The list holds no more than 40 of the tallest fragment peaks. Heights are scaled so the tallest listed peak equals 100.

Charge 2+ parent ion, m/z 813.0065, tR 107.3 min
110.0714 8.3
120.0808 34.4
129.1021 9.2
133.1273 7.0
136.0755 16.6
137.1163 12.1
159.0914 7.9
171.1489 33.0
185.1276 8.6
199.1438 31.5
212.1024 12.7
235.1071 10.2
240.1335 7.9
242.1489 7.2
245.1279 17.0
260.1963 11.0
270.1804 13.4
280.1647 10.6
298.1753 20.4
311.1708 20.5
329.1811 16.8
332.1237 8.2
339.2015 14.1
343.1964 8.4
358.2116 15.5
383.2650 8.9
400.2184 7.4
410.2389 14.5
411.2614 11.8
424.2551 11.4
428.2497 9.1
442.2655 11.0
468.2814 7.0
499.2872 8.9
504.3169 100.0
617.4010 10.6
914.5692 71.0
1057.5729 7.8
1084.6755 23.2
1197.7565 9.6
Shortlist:
1) VVASALGIPSLLPFLK, firm, 99%
Molecular formula: C79H133N17O19
Calculated mass: 1623.9964 Da
Explained intensity: 74%
Bonds covered: 8 of 15
Source protein: Splicing factor 3B subunit 1 (SF3B1, O75533)
Order not shown by the fragments: S4-A5, G7-I8, P9-L11, P13-F14, L15-K16
Annotated peaks: y4 = 504.32, y8 = 914.57, imm. F = 120.08, a2 = 171.15, b2 = 199.14, y10 = 1084.68, int. IPS = 298.18, int. PF = 245.13, int. VASA = 329.18, int. LPF = 358.21, b5-H2O = 410.24, b4-H2O = 339.20, b3 = 270.18, int. IPSL = 411.26, y2 = 260.20, y5 = 617.40, int. IPS-H2O = 280.16, y11 = 1197.76, y1-H2O = 129.10, b5 = 428.25, int. AL = 185.13, int. ASAL = 343.20, int. ALG = 242.15

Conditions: The biological material was derived from Homo sapiens. The sample: material: Burkitt lymphoma cells; extract: whole proteome; method: Q Exactive LC-MS/MS. Spectra were acquired by HCD fragmentation.